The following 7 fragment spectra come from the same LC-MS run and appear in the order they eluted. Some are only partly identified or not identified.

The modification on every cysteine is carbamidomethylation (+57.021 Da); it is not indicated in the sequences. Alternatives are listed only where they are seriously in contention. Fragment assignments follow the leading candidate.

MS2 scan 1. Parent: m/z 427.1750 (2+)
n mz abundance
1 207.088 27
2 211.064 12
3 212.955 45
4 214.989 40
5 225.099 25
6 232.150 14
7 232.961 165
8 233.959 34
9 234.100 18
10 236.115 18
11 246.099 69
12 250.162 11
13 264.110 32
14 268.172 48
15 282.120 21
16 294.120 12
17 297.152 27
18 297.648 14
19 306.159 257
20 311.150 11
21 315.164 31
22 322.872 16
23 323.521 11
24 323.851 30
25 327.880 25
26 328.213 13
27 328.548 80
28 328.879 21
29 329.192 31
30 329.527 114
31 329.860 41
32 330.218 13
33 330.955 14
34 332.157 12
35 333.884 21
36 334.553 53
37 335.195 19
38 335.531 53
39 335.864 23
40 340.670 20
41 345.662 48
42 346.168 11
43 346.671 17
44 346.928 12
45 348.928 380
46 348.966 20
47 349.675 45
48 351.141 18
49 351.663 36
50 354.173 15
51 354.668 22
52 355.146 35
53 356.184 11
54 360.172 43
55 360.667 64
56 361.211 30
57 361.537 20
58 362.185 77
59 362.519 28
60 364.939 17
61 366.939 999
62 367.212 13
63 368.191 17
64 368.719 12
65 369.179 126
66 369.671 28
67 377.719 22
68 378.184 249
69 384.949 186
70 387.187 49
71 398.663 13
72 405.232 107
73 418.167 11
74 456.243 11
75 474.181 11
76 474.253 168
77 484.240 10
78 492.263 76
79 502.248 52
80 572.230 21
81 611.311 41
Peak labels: y2 +SR(+6.02) 268.172; y3 +H 405.232; y4 +S(+79.97) 572.230; y5 2+ +H 355.146; y6 2+ +S 398.663; b3 +GSH 282.120; y2-H2O 250.162; y4-H3PO4 474.253; y5-H3PO4 611.311; y5-H3PO4 2+ 306.159; y6-H3PO4 2+ 349.675; b3-H2O 264.110; b4-H3PO4 351.141; precursor-H3PO4 2+ 378.184; precursor-H2O 2+ 418.167
Sequence: GSHS(+79.97)HSR(+6.02) [99%]
Monoisotopic mass: 852.3335 Da
Bond coverage: 5 of 6
Measured neutral mass: 852.335 Da

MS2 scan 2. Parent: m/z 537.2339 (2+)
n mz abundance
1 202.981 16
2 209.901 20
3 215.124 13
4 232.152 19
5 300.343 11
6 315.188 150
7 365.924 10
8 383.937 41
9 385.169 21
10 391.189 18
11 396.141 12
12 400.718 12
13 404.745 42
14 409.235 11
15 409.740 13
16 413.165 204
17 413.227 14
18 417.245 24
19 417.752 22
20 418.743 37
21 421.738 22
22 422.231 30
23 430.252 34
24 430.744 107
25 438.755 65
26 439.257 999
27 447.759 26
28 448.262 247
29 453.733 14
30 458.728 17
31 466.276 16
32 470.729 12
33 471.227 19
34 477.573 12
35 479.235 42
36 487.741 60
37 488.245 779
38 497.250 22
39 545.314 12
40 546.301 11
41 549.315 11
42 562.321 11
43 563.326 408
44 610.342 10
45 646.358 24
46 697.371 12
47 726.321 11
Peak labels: y4 466.276; y5 +P 563.326; y7 2+ +R(+6.02)T(+79.97) 453.733; y4-H2O 448.262; y5-H2O 545.314; y5-NH3 546.301; y6-H3PO4 646.358; y6-H2O 726.321; y7-H3PO4 2+ 404.745; b2-H3PO4 232.152; b3-H3PO4 413.165; precursor-H3PO4 2+ 488.245
Sequence: S(+79.97)R(+6.02)T(+79.97)PPTSR(+6.02) [99%]
Monoisotopic mass: 1072.4506 Da
Bond coverage: 3 of 7
Measured neutral mass: 1072.453 Da

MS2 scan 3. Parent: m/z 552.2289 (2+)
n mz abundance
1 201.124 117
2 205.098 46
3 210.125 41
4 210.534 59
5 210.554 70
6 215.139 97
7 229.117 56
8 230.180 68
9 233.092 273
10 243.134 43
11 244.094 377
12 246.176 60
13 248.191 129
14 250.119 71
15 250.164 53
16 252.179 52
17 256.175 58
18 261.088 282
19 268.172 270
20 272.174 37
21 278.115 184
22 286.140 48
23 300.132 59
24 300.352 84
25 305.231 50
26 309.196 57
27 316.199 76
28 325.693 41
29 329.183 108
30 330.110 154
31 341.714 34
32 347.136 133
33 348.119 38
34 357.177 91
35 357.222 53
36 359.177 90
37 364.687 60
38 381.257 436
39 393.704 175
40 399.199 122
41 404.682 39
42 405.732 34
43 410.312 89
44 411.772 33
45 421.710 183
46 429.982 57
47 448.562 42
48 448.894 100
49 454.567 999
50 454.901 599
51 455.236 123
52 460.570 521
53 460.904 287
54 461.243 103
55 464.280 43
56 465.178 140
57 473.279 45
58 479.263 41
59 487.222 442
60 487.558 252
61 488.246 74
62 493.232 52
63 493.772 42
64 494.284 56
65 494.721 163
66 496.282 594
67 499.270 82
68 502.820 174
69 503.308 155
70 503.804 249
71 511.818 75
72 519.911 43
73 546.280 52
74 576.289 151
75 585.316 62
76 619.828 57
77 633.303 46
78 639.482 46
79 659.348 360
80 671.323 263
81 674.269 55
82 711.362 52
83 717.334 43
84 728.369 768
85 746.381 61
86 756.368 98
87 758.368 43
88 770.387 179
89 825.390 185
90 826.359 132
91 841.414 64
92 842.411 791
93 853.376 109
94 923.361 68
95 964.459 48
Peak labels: y2 +SR(+6.02) 268.172; y3 +I 381.257; y4 +D 496.282; y5 +Y 659.348; b2 +YN 278.115; y2-H2O 250.164; y4-NH3 479.263; y6-H3PO4 728.369; y6-H3PO4 2+ 364.687; y7-H3PO4 842.411; y7-NH3 923.361; y7-H3PO4 2+ 421.710; b2-NH3 261.088; b3-H3PO4 347.136; a2 250.119
Sequence: YNS(+79.97)YDISR(+6.02) [99%]
Monoisotopic mass: 1102.4428 Da
Bond coverage: 5 of 7
Measured neutral mass: 1102.443 Da

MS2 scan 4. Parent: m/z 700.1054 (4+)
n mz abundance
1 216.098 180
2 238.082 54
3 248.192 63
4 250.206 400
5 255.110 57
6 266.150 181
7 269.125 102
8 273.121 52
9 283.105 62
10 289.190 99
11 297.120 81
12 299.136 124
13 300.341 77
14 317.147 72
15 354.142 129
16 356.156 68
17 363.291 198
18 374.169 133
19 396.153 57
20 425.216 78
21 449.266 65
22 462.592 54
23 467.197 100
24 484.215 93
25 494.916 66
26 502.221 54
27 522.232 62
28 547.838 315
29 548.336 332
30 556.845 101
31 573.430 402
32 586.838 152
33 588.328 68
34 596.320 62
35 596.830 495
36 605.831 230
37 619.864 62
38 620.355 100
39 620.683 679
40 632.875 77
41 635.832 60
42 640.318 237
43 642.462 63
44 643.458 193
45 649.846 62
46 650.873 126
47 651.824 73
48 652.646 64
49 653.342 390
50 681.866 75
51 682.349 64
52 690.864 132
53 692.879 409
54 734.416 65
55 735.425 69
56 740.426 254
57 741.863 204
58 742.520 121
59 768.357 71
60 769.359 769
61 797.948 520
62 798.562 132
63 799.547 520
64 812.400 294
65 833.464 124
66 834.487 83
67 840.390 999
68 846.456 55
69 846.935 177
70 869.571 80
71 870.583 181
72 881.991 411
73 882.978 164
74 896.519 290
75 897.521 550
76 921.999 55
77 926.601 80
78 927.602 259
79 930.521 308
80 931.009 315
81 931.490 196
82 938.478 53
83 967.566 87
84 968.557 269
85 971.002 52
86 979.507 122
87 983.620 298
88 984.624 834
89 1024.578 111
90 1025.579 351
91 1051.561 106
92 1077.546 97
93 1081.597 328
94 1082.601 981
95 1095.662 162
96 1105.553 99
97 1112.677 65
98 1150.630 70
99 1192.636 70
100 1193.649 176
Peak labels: y4 2+ 289.190; y11 2+ 635.832; y13 2+ +PD 741.863; y13 3+ 494.916; y15 2+ +PL 846.935; y18 2+ +PPA 979.507; y18 3+ 653.342; b3 +R(+6.02)DF 425.216; b5 +TN 640.318; b6 +E 769.359; b7 +A 840.390; b10 +PPA 1105.553; y11-H3PO4 2+ 586.838; y13-H3PO4 2+ 692.879; y15-H3PO4 2+ 797.948; y16-H3PO4 2+ 833.464; y17-H3PO4 2+ 881.991; y18-H3PO4 2+ 930.521; y18-NH3 2+ 971.002; a7 812.400; a10 1077.546; int(APP) 266.150
Sequence: R(+6.02)DFTNEAPPAPLPDASAS(+79.97)PLSPHR(+6.02)R(+6.02) [50%] / R(+6.02)DFTNEAPPAPLPDASASPLS(+79.97)PHR(+6.02)R(+6.02) [25%] / R(+6.02)DFTNEAPPAPLPDAS(+79.97)ASPLSPHR(+6.02)R(+6.02) [15%]
Localization is not certain.
Measured neutral mass: 2796.392 Da

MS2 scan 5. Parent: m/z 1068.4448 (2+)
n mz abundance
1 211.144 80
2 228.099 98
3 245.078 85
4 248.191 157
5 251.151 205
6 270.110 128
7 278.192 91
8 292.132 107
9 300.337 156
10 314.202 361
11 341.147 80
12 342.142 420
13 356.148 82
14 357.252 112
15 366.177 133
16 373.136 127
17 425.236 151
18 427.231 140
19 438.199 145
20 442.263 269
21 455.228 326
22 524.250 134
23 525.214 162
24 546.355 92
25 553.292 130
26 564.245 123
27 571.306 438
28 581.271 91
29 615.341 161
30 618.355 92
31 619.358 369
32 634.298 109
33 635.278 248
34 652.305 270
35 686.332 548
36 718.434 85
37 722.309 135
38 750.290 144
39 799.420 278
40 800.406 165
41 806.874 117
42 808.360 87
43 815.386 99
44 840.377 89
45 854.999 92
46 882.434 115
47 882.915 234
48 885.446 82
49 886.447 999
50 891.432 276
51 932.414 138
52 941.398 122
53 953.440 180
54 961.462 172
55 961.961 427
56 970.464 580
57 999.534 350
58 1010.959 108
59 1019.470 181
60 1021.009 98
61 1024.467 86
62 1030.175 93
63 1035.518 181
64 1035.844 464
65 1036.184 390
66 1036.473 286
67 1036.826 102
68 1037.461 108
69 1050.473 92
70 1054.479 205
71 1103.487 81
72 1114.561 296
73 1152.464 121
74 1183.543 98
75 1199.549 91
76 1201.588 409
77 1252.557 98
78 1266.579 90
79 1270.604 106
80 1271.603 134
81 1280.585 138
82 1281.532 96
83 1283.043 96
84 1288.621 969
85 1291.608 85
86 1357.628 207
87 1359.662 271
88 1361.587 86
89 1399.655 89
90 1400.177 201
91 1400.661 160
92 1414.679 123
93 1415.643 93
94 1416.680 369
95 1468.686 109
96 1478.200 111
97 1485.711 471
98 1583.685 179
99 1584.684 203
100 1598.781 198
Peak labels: y2 +YK(+4.03) 314.202; y3 +Q 442.263; y4 +E 571.306; y5 +D 686.332; y6 +L 799.420; y7 +S 886.447; y8 +I 999.534; y9 +D 1114.561; y10 +S 1201.588; y11 +S 1288.621; y12 +A 1359.662; y13 +G 1416.680; y14 +S(+79.97) 1583.685; y3-NH3 425.236; y4-H2O 553.292; y11-H2O 1270.604; y11-NH3 1271.603; y13-NH3 1399.655; y14-H3PO4 1485.711; y15-H3PO4 1598.781; y15-NH3 2+ 840.377; b3-H3PO4 228.099; b4-H3PO4 342.142; b5-H3PO4 455.228; b8-H3PO4 750.290; b12-H3PO4 1152.464; int(DE) 245.078; int(QY) 292.132; int(DEQ) 373.136; y14 M+1 1584.684
Sequence: TGS(+79.97)NIS(+79.97)GASSDISLDEQYK(+4.03) [80%] / T(+79.97)GSNIS(+79.97)GASSDISLDEQYK(+4.03) [20%]
Localization is not certain.
Measured neutral mass: 2134.875 Da

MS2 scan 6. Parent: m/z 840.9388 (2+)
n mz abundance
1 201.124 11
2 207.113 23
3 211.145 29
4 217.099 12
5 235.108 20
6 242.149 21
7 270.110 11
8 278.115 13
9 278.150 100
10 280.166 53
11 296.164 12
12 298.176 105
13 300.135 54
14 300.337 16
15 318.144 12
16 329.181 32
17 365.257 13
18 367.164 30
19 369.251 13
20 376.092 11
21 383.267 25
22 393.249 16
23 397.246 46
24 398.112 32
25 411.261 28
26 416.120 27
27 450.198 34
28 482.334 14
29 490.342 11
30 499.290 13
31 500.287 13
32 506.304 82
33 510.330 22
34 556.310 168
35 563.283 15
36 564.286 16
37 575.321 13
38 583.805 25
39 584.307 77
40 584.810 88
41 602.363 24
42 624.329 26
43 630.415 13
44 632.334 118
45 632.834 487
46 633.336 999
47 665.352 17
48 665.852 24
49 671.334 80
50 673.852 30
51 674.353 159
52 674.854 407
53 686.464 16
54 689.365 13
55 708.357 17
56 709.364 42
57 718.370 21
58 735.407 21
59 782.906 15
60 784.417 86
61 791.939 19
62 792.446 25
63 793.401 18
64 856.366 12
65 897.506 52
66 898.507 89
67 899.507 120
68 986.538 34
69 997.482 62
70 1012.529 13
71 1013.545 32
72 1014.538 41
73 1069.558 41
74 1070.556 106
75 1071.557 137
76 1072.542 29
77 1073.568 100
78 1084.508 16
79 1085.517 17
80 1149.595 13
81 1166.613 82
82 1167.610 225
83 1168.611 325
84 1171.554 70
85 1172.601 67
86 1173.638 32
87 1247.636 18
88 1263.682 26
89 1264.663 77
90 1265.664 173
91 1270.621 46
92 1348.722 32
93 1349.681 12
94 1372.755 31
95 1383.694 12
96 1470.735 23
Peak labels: y2 +DR(+6.02) 296.164; y4 +PL 506.304; y8 997.482; y9 +S 1084.508; y10 +S 1171.554; y11 +V 1270.621; y12 +I 1383.694; y13 +S 1470.735; b2 +IP 211.145; b3 +S 298.176; b4 +I 411.261; b5 +V 510.330; y5-H3PO4 575.321; y6-H3PO4 689.365; y8-H3PO4 899.507; y9-H3PO4 986.538; y10-H3PO4 1073.568; y13-H3PO4 1372.755; y14-H3PO4 2+ 735.407; b3-H2O 280.166; b4-H2O 393.249; a4 383.267; a5 482.334; y9 M+1 1085.517
Sequence: IPSIVSSPLNS(+79.97)PLDR(+6.02) [99%]
Monoisotopic mass: 1679.8591 Da
Bond coverage: 8 of 14
Measured neutral mass: 1679.863 Da

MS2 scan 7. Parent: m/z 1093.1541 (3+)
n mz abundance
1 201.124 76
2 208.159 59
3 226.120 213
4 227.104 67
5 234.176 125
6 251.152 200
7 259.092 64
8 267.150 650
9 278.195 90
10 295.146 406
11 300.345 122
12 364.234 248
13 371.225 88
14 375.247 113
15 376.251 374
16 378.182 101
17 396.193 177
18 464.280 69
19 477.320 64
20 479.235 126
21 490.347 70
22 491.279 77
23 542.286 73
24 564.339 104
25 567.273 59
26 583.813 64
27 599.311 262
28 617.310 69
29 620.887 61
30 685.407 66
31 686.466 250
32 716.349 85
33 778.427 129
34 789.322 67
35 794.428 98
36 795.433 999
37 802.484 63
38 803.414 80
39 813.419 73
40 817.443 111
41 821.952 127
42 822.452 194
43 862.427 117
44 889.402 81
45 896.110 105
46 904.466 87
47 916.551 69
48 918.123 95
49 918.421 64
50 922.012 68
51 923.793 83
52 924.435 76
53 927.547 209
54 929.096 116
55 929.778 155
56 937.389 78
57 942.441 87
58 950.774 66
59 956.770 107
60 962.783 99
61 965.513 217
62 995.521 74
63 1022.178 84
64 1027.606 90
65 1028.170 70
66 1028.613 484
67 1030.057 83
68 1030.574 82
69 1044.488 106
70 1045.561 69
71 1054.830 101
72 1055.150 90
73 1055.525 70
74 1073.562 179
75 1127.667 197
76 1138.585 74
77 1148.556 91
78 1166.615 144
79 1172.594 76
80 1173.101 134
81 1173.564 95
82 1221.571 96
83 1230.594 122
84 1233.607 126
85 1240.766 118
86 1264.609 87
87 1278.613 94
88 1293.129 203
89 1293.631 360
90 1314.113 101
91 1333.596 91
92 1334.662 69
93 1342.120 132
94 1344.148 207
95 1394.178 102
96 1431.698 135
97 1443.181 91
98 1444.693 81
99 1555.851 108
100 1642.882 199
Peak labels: y2 +GK(+4.03) 208.159; y3 +Y 371.225; y5 +GN 542.286; y6 +G 599.311; y8 +PV 795.433; y9 +K(+4.03) 927.547; y9 2+ 464.280; y10 +T 1028.613; y11 +V 1127.667; y11 2+ 564.339; y12 +L 1240.766; y12 2+ 620.887; y13 2+ +E 685.407; y15 +GE 1555.851; y15 2+ 778.427; y16 +S 1642.882; y16 2+ 821.952; y18 2+ +SL 922.012; y19 2+ +S 965.513; y20 2+ +E 1030.057; y21 2+ +S 1073.562; y23 2+ +S(+79.97)E 1221.571; b2 +FF 295.146; b3 +T 396.193; y16-NH3 2+ 813.419; y23-H3PO4 2+ 1172.594; y26-H3PO4 2+ 1342.120; y28-H3PO4 2+ 1443.181; b3-H2O 378.182; b4-H2O 479.235; a2 267.150; int(SL) 201.124; int(TK(+4.03)) 234.176; int(EE) 259.092; y16 2+ M+1 822.452; y23-H3PO4 2+ M+1 1173.101
Sequence: FFTTGS(+79.97)DS(+79.97)ESESSLSGEELVTK(+4.03)PVGGNYGK(+4.03) [90%]
Monoisotopic mass: 3276.4240 Da
Bond coverage: 19 of 29
Measured neutral mass: 3276.440 Da

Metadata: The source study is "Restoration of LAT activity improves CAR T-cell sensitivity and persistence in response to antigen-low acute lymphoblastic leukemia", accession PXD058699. Material from Homo sapiens was analysed. Sample conditions: strain: Jurkat (CD22BBz CAR clone) co-incubated with NALM6; material: cells; time: 15 min co-incubation; extract: phosphopeptides (TiO2 and Fe-NTA enrichment); fraction: high pH fraction 11. The peptides result from digestion with trypsin. Mass spectrometer: Q Exactive HF-X. Fragmentation method: HCD.